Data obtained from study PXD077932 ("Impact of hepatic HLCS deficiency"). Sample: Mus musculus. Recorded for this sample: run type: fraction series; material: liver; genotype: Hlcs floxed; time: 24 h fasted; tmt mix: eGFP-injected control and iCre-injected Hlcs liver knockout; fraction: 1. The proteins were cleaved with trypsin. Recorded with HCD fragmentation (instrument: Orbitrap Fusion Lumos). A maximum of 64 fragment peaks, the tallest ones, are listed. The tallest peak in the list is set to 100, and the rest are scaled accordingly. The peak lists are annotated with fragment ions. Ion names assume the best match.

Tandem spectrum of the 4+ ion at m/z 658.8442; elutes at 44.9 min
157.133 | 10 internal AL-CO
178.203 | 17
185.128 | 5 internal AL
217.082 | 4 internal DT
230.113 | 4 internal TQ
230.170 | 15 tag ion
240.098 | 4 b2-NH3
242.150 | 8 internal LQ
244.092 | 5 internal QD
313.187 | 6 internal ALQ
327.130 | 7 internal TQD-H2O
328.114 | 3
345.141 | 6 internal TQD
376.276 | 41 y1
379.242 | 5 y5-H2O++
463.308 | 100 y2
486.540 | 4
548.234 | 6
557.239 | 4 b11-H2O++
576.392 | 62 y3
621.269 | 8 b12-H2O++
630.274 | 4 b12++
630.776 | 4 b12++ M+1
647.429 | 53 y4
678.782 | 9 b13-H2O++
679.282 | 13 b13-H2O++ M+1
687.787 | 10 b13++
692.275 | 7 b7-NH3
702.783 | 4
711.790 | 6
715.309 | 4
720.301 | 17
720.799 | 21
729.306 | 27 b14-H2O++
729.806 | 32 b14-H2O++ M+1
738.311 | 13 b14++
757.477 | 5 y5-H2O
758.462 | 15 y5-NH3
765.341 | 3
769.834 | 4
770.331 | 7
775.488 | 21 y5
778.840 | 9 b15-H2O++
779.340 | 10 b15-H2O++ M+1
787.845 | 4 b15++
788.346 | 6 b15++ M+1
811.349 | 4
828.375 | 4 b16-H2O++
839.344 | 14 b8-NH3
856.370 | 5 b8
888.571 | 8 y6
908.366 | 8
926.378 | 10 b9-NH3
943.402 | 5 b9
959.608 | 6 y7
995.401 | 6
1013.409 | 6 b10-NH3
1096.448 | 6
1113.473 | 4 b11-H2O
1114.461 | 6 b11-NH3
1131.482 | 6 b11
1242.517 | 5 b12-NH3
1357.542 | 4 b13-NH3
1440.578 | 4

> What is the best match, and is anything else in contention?
QQNSHGGFSSTQDTVVALQALSK[+229.1629]
Match confidence: very strong

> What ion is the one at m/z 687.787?
For m/z 687.787, the assignment is b13++: the first 13 residues (QQNSHGGFSSTQD), charge 2+.

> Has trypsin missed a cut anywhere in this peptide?
There are none.